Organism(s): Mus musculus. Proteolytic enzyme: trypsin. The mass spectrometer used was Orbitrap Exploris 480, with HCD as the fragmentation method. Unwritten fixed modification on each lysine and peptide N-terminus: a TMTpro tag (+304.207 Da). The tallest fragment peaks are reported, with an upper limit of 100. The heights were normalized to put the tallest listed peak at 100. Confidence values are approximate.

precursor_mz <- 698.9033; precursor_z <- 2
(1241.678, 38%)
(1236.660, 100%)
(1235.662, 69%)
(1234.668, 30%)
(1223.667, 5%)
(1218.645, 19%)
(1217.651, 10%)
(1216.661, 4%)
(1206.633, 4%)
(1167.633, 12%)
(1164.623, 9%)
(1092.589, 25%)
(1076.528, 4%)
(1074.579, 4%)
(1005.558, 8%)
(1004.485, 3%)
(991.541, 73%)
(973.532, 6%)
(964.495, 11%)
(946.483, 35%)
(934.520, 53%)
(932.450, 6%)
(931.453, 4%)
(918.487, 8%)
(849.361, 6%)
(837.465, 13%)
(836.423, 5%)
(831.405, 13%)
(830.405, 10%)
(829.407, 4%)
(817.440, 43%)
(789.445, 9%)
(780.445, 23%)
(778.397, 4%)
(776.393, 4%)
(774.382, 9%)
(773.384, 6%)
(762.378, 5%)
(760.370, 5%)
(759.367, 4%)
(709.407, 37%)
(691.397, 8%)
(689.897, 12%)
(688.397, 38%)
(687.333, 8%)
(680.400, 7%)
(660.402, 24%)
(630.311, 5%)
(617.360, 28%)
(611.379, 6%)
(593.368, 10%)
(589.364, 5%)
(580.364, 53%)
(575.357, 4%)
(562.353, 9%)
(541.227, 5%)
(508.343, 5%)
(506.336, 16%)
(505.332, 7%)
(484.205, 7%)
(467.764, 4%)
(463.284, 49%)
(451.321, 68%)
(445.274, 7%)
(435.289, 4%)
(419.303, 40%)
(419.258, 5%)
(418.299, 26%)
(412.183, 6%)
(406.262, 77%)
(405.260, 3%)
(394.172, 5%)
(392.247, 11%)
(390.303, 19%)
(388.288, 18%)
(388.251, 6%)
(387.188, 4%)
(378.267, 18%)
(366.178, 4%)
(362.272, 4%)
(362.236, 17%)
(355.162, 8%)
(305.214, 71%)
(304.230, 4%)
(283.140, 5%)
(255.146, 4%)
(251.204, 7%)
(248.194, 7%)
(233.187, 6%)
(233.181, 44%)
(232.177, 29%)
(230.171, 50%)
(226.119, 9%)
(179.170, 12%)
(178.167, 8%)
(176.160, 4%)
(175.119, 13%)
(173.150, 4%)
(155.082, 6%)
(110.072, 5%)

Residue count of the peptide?
The peptide is 8 residues long.

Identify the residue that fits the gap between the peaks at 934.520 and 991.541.
For a gap of 57.021, the match is glycine (G), with residue mass 57.021.

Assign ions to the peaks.
ion	m/z
y(1) +K	451.321
y(2) +E	580.364
y(3) +E	709.407
y(4) +A	780.445
y(5) +G	837.465
y(6) +P	934.520
y(6) 2+	467.764
y(7) +G	991.541
b(1) +T	406.262
b(2) +G	463.284
b(4) +PG	617.360
b(5) +A	688.397
b(6) +E	817.440
b(7) +E	946.483
y(2)-H2O	562.353
y(3)-H2O	691.397
y(7)-H2O	973.532
b(2)-H2O	445.274
a(1)	378.267
a(2)	435.289
a(4)	589.364
a(5)	660.402
a(6)	789.445
a(7)	918.487
p-H2O 2+	689.897
internal PGA	226.119
internal GPGA	283.140
internal PGAE	355.162
internal PGAEE	484.205
whole tag	305.214

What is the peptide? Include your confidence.
TGPGAEEK (99%)

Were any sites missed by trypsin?
None were missed.

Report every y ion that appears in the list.
y1, y2, y3, y4, y5, y6 and y7.